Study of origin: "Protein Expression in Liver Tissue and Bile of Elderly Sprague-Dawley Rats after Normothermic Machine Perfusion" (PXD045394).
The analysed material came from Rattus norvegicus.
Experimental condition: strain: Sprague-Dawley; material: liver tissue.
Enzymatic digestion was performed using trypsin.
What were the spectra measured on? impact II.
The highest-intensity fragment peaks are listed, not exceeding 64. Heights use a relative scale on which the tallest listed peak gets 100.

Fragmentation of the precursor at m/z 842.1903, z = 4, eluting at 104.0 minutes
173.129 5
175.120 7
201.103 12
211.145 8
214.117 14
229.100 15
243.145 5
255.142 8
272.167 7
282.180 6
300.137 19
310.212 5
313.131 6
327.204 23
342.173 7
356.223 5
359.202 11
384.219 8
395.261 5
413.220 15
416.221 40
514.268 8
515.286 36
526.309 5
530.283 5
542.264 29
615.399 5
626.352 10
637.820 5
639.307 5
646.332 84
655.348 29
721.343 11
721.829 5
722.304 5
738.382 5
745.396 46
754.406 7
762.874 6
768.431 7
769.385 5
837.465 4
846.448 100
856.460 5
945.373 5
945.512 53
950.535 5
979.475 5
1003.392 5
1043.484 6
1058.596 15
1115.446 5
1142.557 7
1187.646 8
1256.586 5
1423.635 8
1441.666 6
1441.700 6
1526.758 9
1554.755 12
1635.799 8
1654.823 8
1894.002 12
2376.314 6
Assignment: VNLIGEHTDYNQGLVLPMALELVTVMVGSPR 0.99
Chemical formula: C149H245N39O45S2
Mass error: -6.0 ppm
Intensity explained: 79%
Source protein: Galactokinase (Galk1, A0A8I6ARU6)
Residues: 38-68
Species: Rattus norvegicus
Order taken from the database: V1-N2, I4-E6, H7-D9, Q12-G13, V15-L20
Ions assigned:
175.12,y1
201.10,PM-CO internal
211.15,LP internal
214.12,b2
229.10,PM internal
255.14,y2-NH3
272.17,y2
300.14,PMA internal
310.21,VLP internal
327.20,b3
342.17,y3-NH3
359.20,y3
413.22,LPMA internal
416.22,y4
515.29,y5
542.26,PMALE internal
626.35,b6
646.33,y6
655.35,PMALEL internal
721.34,b13(2+)
745.40,y7
846.45,y8
945.51,y9
979.48,b9
1058.60,y10
1142.56,b10
1187.65,y11
1256.59,b11
1423.64,b13-H2O
1441.67,b13
1526.76,a14
1554.76,b14
1635.80,b15-H2O